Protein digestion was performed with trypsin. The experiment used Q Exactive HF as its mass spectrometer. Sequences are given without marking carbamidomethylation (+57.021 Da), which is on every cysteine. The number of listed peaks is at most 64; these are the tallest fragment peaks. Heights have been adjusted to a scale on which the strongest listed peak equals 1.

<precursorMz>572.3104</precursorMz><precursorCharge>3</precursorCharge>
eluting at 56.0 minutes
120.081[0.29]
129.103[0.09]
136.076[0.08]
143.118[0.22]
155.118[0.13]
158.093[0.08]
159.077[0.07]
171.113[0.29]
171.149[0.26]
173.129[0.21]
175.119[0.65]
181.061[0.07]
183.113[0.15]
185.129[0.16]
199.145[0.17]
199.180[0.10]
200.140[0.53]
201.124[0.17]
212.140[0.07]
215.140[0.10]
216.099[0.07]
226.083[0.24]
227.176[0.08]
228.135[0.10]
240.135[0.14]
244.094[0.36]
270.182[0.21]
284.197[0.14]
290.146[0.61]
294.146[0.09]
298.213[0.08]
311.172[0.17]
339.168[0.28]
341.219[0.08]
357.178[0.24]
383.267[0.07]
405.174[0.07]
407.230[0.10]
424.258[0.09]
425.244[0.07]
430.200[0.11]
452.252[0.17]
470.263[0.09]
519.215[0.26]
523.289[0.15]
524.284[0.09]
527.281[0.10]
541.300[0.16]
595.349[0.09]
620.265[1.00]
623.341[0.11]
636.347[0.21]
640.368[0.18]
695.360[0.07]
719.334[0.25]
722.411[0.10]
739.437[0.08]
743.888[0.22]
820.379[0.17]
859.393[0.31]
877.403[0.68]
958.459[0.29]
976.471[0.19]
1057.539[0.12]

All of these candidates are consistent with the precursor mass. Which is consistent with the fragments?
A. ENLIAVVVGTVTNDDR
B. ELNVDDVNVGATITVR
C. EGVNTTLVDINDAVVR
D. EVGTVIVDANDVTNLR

Answer: A, ENLIAVVVGTVTNDDR. b and y ions that find a matching peak: 15 for A, 2 for B, 1 for C and 2 for D.

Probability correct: 99%
Labelled peaks:
m/z 143.118: int AV-CO
m/z 158.093: y1-NH3+
m/z 159.077: int GT
m/z 171.113: int AV
m/z 171.149: int VV-CO
m/z 173.129: int TV-CO
m/z 175.119: y1+
m/z 183.113: int TV-H2O
m/z 185.129: int IA
m/z 199.145: int VV
m/z 199.180: int LI-CO
m/z 200.140: int NL-CO
m/z 201.124: int TV
m/z 216.099: a2+
m/z 226.083: b2-H2O+
m/z 227.176: int LI
m/z 228.135: int NL
m/z 244.094: b2+
m/z 270.182: int AVV
m/z 284.197: int IAV
m/z 290.146: y2+
m/z 298.213: int LIA
m/z 339.168: b3-H2O+
m/z 341.219: int NLI
m/z 357.178: b3+
m/z 383.267: int IAVV
m/z 405.174: y3+
m/z 430.200: y8-H2O++
m/z 452.252: b4-H2O+
m/z 470.263: b4+
m/z 519.215: y4+
m/z 523.289: b5-H2O+
m/z 541.300: b5+
m/z 620.265: y5+
m/z 623.341: b6-NH3+
m/z 640.368: b6+
m/z 719.334: y6+
m/z 722.411: b7-NH3+
m/z 739.437: b7+
m/z 820.379: y7+
m/z 859.393: y8-H2O+
m/z 877.403: y8+
m/z 958.459: y9-H2O+
m/z 976.471: y9+
m/z 1057.539: y10-H2O+